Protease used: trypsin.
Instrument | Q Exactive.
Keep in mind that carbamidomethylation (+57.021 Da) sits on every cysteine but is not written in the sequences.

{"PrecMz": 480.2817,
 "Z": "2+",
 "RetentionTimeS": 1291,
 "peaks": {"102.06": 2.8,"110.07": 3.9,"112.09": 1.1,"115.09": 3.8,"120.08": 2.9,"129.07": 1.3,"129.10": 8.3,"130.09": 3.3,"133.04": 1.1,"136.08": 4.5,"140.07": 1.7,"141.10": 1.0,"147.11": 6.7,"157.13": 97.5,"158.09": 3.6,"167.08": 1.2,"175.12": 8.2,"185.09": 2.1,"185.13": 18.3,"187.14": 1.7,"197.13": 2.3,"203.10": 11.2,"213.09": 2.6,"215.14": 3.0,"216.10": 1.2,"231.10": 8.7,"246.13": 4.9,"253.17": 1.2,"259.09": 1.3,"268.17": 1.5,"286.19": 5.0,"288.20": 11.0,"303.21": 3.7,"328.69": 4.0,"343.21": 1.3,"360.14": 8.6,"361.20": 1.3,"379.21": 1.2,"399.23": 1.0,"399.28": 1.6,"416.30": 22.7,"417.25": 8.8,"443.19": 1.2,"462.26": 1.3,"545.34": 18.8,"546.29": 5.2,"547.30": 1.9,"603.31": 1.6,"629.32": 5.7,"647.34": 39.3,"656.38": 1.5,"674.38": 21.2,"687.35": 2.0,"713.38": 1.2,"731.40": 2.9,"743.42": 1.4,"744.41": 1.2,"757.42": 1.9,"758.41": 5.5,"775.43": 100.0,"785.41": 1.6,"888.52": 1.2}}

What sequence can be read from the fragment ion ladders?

The neutral mass calculated from the precursor m/z 480.2817 and charge 2+ is 958.549 Da.

y series | from C-terminus | start H2O + H+ (19.018):
y1 147.11: +128.09 = K
y2 303.21: +156.10 = R
y3 416.30: +113.09 = L/I
y4 545.34: +129.04 = E
y5 674.38: +129.04 = E
y6 775.43: +101.05 = T
y7 888.52: +113.09 = L/I
Remaining mass between the last y ion and MH+: 71.04 = A

The spectrum matches AITEEIRK, whose calculated mass is 958.545 Da. Note that the steps do not separate L from I.

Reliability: 99%
Ion assignments: 102.06 immonium E, 112.09 immonium R-NH3, 129.10 y1-H2O, 130.09 y1-NH3, 147.11 y1, 157.13 a2, 185.13 b2, 187.14 int. IT-CO, 197.13 int. IT-H2O, 203.10 int. TE-CO, 213.09 int. TE-H2O, 215.14 int. IT, 231.10 int. TE, 259.09 int. EE, 268.17 b3-H2O, 286.19 y2-NH3, 303.21 y2, 328.69 y5-H2O^2, 360.14 int. TEE, 379.21 y6-H2O^2, 416.30 y3, 545.34 y4, 656.38 y5-H2O, 674.38 y5, 757.42 y6-H2O, 758.41 y6-NH3, 775.43 y6, 888.52 y7